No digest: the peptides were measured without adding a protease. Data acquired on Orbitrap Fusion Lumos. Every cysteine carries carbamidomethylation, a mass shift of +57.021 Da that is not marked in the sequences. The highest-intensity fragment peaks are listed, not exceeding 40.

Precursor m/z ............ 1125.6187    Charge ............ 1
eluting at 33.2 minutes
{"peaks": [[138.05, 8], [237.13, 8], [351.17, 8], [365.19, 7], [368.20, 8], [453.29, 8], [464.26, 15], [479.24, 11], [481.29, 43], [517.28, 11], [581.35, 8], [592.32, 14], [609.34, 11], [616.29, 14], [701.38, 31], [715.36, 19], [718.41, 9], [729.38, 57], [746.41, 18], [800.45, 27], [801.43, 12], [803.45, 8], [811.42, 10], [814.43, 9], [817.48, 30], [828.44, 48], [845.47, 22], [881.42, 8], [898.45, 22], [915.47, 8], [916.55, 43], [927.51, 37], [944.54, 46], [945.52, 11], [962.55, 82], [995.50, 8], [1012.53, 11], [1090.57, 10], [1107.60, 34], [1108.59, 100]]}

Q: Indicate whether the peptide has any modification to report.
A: No modification to report.

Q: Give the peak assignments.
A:
y(4)	517.28
y(6) +RQ	801.43
y(7) +N	915.47
y(8) +P	1012.53
b(4)	481.29
b(5) +Q	609.34
b(6) +H	746.41
b(7) +V	845.47
b(8) +V	944.54
y(7)-NH3	898.45
y(8)-NH3	995.50
b(4)-NH3	464.26
b(5)-NH3	592.32
b(6)-NH3	729.38
b(7)-NH3	828.44
b(8)-NH3	927.51
a(4)	453.29
a(5)	581.35
a(6)	718.41
a(7)	817.48
a(8)	916.55
prec-H2O	1107.60
prec-NH3	1108.59
int(HV)	237.13
int(QHV)	365.19
int(PNR)	368.20

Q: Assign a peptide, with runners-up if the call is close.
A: LPNRQHVVY (confidence 99%)

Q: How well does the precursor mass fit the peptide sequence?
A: The error is +2.1 ppm relative to the theoretical m/z of 1125.6164.

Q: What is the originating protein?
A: Extracellular matrix protein 1 (ECM1, Q16610, Homo sapiens), residues 182 to 190.

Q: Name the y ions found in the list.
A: y4, y6, y7 and y8.